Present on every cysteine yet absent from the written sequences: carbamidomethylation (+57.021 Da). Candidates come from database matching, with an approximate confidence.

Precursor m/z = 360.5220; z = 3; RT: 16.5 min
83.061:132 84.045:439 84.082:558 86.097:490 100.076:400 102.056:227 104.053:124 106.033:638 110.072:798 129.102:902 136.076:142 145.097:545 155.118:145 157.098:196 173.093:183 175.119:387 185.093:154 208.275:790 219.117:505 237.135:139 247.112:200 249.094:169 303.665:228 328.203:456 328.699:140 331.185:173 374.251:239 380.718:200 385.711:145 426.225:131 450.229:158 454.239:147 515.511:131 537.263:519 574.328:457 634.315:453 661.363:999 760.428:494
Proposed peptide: ATM[Oxidation]VSAEARK (99%)
Modifications: oxidation on M3 | Monoisotopic mass: 1078.5441 Da | Bonds covered: 5 of 9 | Residues the ladder does not order: A1-T2, A6-E7, A8-K10
Fragment ions: 661.363 -> y6; 129.102 -> y1-H2O; 84.082 -> imm. K-NH3; 145.097 -> a2; 760.428 -> y7; 574.328 -> y5; 84.045 -> imm. E-H2O; 374.251 -> y3; 102.056 -> imm. E; 380.718 -> y7++; 173.093 -> b2; 331.185 -> y6++; 454.239 -> y8++; 104.053 -> imm. M

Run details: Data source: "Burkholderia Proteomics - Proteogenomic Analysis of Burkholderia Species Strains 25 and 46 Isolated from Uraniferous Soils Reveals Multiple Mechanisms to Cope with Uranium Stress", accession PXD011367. Source organism: Burkholderia sp. H5.7(2011). The protease here was trypsin. What were the spectra measured on? Q Exactive.